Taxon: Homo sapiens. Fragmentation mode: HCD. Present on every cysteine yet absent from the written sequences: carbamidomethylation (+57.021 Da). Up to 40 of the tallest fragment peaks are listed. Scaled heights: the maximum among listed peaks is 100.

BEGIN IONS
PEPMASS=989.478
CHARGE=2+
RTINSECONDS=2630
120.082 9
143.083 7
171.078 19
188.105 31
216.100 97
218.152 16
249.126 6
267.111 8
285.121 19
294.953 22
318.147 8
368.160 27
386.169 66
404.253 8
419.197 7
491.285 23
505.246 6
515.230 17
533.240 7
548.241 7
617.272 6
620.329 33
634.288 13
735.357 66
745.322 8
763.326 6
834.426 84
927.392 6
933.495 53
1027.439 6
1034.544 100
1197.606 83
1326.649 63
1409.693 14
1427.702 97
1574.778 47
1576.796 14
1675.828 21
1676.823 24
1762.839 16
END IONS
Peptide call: NTSTFTEYTVVDESSVAK
Conf.: 0.99
Mods: none
Protein match: All-trans-retinol dehydrogenase [NAD(+)] ADH7 (ADH7, P40394)
Residues: 154-171
Protein's organism: Homo sapiens
Neutral mass: 1976.941 Da
Assigned peaks: 1034.544 y10, 1427.702 y13, 216.100 b2, 834.426 y8, 1197.606 y11, 735.357 y7, 386.169 b4-H2O, 1326.649 y12, 933.495 y9, 1574.778 y14, 620.329 y6, 188.105 a2, 1676.823 y15 isotope, 491.285 y5, 1675.828 y15, 285.121 b3-H2O, 1762.839 y16, 218.152 y2, 1409.693 y13-H2O, 634.288 b6-H2O, 120.082 imm F, 404.253 y4, 533.240 b5-H2O, 249.126 internal TF, 763.326 b7-H2O, 1027.439 b9-H2O